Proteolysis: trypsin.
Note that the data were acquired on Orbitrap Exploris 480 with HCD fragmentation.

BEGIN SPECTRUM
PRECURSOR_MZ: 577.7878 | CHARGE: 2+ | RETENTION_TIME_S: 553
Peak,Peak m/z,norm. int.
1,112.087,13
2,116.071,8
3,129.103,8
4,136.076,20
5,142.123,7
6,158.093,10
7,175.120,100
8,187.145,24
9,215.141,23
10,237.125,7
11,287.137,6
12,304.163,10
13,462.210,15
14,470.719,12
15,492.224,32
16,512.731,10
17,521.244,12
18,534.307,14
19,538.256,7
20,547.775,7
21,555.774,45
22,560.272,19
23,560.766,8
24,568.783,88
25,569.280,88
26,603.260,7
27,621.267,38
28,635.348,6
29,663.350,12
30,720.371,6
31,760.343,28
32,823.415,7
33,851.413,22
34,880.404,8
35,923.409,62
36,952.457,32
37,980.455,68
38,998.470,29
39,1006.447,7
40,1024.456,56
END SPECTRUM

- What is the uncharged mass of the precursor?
  Taking the proton mass 1.00728 off the m/z and then multiplying by 2 gives 1153.561 Da.

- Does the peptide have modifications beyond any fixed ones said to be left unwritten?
  No modifications to list.

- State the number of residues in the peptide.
  Number of residues: 9.

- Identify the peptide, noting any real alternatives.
  LTYREGMER
Assignment confidence: 0.99

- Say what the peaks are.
  imm. R-NH3 (112.087), imm. Y (136.076), y1-NH3 (158.093), y1 (175.120), a2 (187.145), b2 (215.141), y2-NH3 (287.137), y2 (304.163), y7-NH3^2 (462.210), y7^2 (470.719), y4 (492.224), y8-NH3^2 (512.731), y8^2 (521.244), b4 (534.307), prec-H2O^2 (568.783), prec-NH3^2 (569.280), y5-H2O (603.260), y5 (621.267), b5 (663.350), b6 (720.371), y6-NH3 (760.343), a7 (823.415), b7 (851.413), y7-NH3 (923.409), a8 (952.457), b8 (980.455), y8-NH3 (1024.456)

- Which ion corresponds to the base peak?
  The m/z 175.120 peak is y1, meaning the last residue (R), charge 1+.

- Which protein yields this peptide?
  Aspartate--tRNA(Asp/Asn) ligase (aspS, A0A8S0WGA1), residues 278 to 286.

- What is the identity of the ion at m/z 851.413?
  Ion b7 is the peak at m/z 851.413: the first 7 residues (LTYREGM), charge 1+.